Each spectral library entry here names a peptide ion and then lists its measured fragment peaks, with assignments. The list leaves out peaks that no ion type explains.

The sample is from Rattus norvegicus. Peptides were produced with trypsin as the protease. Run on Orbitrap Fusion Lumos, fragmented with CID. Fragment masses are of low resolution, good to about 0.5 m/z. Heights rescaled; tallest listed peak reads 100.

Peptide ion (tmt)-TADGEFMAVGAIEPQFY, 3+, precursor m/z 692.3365
329.20 (8.45) "y2"
491.24 (20.48) "b7^2"
526.80 (87.01) "b8^2"
554.24 (43.99) "y4"
576.43 (84.42) "b9^2"
604.78 (100.00) "b10^2"
640.28 (96.34) "b11^2"
683.40 (74.90) "y5"
696.96 (23.79) "b12^2"
761.45 (35.42) "b13^2"
796.43 (26.00) "y6"
797.36 (7.31) "y6 isotope"
850.48 (13.29) "b6"
867.43 (15.12) "y7"
873.85 (11.29) "b15^2"
924.46 (45.75) "y8"
925.44 (7.20) "y8 isotope"
947.66 (89.16) "b16^2"
981.51 (6.90) "b7"
1052.56 (17.07) "b8"
1151.56 (8.83) "b9"
1392.81 (7.23) "b12"
1521.87 (10.35) "b13"
Reliability: almost certain

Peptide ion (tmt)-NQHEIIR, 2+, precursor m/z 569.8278
175.09 (10.80) "y1"
344.12 (6.78) "b1"
369.66 (43.21) "b4^2"
401.21 (28.20) "y3"
426.25 (38.59) "b5^2"
472.23 (8.63) "b2"
482.77 (16.39) "b6^2"
530.47 (7.66) "y4"
531.43 (2.63) "y4 isotope"
561.06 (100.00) "parent-H2O^2"
609.32 (11.96) "b3"
667.39 (10.59) "y5"
738.35 (42.83) "b4"
795.57 (8.34) "y6"
851.47 (22.97) "b5"
964.56 (43.04) "b6"
965.47 (3.02) "b6 isotope"
Reliability: almost certain